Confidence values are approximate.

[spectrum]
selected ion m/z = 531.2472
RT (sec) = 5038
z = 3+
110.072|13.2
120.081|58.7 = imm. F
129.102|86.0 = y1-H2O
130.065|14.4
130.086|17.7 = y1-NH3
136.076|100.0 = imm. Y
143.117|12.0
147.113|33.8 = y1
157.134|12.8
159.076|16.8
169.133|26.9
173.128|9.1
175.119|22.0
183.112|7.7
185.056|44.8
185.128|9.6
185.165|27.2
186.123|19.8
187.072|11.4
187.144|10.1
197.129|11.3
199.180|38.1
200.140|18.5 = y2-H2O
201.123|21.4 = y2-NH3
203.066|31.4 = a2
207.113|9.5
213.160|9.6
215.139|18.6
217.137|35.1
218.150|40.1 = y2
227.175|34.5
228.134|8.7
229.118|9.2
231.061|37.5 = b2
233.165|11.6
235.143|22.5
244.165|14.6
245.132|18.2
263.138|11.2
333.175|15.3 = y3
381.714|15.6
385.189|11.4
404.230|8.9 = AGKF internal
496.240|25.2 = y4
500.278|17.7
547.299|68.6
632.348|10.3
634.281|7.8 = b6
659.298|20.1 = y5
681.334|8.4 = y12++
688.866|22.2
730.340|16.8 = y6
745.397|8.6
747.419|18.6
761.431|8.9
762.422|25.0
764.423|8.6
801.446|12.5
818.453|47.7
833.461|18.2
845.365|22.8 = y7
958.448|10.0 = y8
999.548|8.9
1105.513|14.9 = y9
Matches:
- DDAGKFLN[+0.9840]AYYDAK: 99%
Theoretical neutral mass: 1590.7202 Da
Precursor error: -0.3 ppm
Matched intensity: 42%
Bonds covered: 10 of 13
Residues whose order the peaks leave open: A3-K5

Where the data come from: The digest was prepared with trypsin.